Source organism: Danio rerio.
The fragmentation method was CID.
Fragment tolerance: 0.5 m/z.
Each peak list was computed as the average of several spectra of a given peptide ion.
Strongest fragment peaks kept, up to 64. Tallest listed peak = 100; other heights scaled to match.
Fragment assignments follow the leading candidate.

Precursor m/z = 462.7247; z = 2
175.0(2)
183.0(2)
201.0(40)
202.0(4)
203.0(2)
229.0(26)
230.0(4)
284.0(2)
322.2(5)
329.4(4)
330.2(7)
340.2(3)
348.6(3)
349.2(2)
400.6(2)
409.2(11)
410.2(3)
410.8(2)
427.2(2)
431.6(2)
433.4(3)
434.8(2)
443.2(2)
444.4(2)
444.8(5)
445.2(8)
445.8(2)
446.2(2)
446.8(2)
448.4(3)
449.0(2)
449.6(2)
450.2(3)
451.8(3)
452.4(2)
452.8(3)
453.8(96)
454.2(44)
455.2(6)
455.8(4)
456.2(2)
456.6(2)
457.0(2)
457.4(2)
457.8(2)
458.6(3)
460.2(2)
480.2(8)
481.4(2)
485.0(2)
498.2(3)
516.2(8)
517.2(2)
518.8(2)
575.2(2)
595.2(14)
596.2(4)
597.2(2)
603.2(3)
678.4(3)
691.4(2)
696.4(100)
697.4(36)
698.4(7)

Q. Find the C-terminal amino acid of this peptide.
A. Arginine (R).

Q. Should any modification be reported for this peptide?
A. No, none.

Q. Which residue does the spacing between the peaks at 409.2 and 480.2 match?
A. The distance between the peaks is 71.0, which fits the residue mass of alanine (A), 71.0.

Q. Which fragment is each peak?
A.
- 322.2: y2
- 409.2: y3
- 480.2: y4
- 595.2: y5
- 696.4: y6
- 229.0: b2
- 330.2: b3
- 445.2: b4
- 516.2: b5
- 603.2: b6
- 427.2: b4-H2O
- 498.2: b5-H2O
- 201.0: a2
- 453.8: p-H2O++
- 410.2: y3 13C
- 481.4: y4 13C
- 517.2: b5 13C
- 596.2: y5 13C
- 697.4: y6 13C

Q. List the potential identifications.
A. DITDASFR [99%]

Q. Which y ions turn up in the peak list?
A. y2, y3, y4, y5 and y6.

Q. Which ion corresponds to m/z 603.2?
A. For m/z 603.2, the assignment is b6: the first 6 residues (DITDAS), charge 1+.